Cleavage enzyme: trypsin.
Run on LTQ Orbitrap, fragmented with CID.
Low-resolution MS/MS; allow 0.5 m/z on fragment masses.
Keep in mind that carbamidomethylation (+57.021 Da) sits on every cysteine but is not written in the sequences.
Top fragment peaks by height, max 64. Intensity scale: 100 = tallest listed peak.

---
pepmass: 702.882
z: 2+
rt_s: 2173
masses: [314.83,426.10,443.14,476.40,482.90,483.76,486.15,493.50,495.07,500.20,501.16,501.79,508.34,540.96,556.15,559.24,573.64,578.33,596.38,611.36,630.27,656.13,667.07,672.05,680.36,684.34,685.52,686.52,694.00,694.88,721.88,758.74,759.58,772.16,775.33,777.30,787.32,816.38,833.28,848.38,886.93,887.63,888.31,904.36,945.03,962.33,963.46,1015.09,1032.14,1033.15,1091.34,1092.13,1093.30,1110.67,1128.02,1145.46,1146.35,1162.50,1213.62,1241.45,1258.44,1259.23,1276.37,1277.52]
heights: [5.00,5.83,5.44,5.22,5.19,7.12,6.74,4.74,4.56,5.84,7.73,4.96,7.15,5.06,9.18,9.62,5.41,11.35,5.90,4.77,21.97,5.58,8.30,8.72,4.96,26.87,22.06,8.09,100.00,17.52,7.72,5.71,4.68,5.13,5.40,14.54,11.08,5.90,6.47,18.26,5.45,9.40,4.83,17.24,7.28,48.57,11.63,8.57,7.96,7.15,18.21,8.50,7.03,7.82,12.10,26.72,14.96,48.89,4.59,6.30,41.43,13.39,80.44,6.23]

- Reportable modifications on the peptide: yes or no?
  Modifications to report: none.

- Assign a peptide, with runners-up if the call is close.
  KNAENAFEQLLK
How sure: 0.99

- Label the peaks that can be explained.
  b4-NH3 at 426.10; b4 at 443.14; y4 at 501.16; y5 at 630.27; p-H2O²⁺ at 694.00; b7 at 775.33; y6 at 777.30; y7 at 848.38; b8 at 904.36; y8 at 962.33; y8 iso1 at 963.46; y9 at 1091.34; b10 at 1145.46; b10 iso1 at 1146.35; y10 at 1162.50; b11-NH3 at 1241.45; b11 at 1258.44; y11 at 1276.37; y11 iso1 at 1277.52

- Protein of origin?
  Glutamate 5-kinase (proB, A0A2T5IFU8), residues 122 to 133.